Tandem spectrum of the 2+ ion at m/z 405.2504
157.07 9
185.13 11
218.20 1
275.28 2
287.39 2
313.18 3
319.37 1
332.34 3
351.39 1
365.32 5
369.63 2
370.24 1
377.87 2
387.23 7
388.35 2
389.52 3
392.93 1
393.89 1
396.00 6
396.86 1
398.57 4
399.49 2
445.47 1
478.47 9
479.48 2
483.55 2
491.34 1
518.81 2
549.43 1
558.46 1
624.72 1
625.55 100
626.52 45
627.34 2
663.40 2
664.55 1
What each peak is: y3 +FAK = 365.32, y4 +I = 478.47, y5 +F = 625.55, y5^2 = 313.18, b2 +AL = 185.13, b3 +F = 332.34, b6 +IFA = 663.40, a2 = 157.07, y4 iso1 = 479.48, y5 iso1 = 626.52
Putative peptide: ALFIFAK
Confidence: firm
Other possibilities: n/a
Monoisotopic mass: 808.4847 Da; Explained intensity: 78%; Backbone bonds with an ion: 4 of 6; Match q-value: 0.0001; Precursor neutral mass: 808.486 Da; Order not shown by the fragments: A1-L2, F5-A6

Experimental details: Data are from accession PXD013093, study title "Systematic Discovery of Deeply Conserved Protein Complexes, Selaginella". The origin of the sample is Selaginella moellendorffii. Co-fractionation mass spectrometry of a native protein extract from the spike moss Selaginella moellendorffii to discover conserved protein complexes. One extract from green tissue was separated by size exclusion chromatography and by a triple-column ion exchange series, and each fraction was analysed by LC-MS/MS. The sample: run type: fraction series; material: green tissue; extract: native protein extract, size exclusion chromatography; fraction: SEC fraction 20. Proteins were cut into peptides with trypsin. Spectra were acquired on Orbitrap Fusion Lumos. The fragment scans are low resolution (about ±0.5 m/z).